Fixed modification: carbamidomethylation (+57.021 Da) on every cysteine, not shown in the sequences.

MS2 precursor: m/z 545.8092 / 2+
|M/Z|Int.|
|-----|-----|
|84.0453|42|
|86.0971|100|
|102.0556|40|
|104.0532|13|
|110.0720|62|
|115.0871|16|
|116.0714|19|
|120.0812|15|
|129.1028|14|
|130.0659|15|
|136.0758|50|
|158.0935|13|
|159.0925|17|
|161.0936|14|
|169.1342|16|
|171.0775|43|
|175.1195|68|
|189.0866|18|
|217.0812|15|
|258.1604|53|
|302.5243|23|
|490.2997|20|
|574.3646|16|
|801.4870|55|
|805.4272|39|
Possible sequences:
#1 TSTPTLTTIR, strong, 90%
Modifications: none
Molecular formula: C46H83N13O17
Share of listed intensity explained: 41%
Bonds covered: 4 of 9
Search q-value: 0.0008
Observed mass: 1089.604 Da
Residues whose order the peaks leave open: T1-S2, P4-L6, T7-I9
Fragment matches: 175.1195 [y1]; 490.2997 [y4]; 801.4870 [y7]; 189.0866 [b2]; 158.0935 [y1-NH3]; 171.0775 [b2-H2O]; 161.0936 [a2]; 86.0971 [L/I immonium]

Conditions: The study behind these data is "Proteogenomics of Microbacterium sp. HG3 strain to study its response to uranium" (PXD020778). Biological source: Microbacterium sp. Sample conditions: strain: HG3. Protease used: trypsin. Data acquired on Q Exactive HF.